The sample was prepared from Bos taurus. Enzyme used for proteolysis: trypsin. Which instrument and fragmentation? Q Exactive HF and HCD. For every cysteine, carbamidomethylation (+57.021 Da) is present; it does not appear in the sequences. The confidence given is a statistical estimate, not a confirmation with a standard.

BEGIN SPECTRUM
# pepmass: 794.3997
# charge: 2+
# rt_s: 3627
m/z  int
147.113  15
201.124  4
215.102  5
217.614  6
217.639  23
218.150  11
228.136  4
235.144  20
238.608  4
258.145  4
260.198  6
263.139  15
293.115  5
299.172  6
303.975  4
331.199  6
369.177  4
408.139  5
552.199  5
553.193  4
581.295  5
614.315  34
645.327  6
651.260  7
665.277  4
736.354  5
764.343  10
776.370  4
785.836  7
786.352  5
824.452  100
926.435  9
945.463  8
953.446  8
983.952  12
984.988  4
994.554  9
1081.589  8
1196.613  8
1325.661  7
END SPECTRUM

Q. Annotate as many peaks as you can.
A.
824.452	y8+
614.315	y6+
235.144	a2+
147.113	y1+
263.139	b2+
764.343	b7+
994.554	y10+
1196.613	y12+
1081.589	y11+
651.260	b6+
1325.661	y13+
331.199	y3+
736.354	y14-NH3++
293.115	int YE
408.139	int YED
581.295	int PLPADS
258.145	int SGI

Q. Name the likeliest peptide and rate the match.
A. VYEDSGIPLPADSPK
Conf.: very strong

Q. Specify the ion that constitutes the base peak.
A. Peak at m/z 824.452, assigned y8+: the last 8 residues (PLPADSPK), charge 1+.

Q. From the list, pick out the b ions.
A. b2, b6 and b7.

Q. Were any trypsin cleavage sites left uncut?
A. No.

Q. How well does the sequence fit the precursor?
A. That is an error of +1.3 ppm, since the calculated m/z is 794.3987.